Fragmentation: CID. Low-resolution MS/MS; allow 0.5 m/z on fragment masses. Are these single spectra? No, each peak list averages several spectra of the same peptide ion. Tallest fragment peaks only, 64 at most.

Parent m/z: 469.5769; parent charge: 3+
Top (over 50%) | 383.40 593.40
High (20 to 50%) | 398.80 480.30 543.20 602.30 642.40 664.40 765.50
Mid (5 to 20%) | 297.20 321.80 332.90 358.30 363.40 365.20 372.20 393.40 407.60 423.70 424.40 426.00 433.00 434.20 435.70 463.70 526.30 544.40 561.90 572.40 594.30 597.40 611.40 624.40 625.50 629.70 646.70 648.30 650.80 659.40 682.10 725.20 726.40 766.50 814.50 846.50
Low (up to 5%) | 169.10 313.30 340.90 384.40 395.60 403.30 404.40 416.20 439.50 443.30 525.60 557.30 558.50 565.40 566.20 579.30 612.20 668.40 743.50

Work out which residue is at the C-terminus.
Lysine, symbol K.

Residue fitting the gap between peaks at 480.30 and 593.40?
The peaks are 113.10 apart, matching leucine or isoleucine (L/I) with residue mass 113.08.

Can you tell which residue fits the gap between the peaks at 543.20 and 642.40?
A difference of 99.20 is observed; it matches valine (V), residue mass 99.07.

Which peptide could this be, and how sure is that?
- ANDEIVTAIDAFK (confident)

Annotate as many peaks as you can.
  169.10 b2-NH3
  297.20 y5++
  321.80 b6++
  332.90 y6++
  363.40 b7-H2O++
  365.20 y3
  372.20 b7++
  383.40 y7++
  398.80 b8-H2O++
  407.60 b8++
  433.00 y8++
  463.70 prec-H2O+++
  480.30 y4
  526.30 b5-NH3
  543.20 b5
  557.30 b11++
  593.40 y5
  594.30 y5 isotope
  611.40 y11++
  624.40 b6-H2O
  642.40 b6
  659.40 y12-H2O++
  664.40 y6
  668.40 y12++
  743.50 b7
  765.50 y7
  766.50 y7 isotope
  814.50 b8
  846.50 y8-H2O

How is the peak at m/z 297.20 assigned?
The ion at m/z 297.20 is y5++, corresponding to the last 5 residues (IDAFK), charge 2+.

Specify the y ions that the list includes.
y3, y4, y5, y6, y7, y8, y11 and y12.

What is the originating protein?
Protein lsb5 (lsb5, P87308), residues 232 to 244.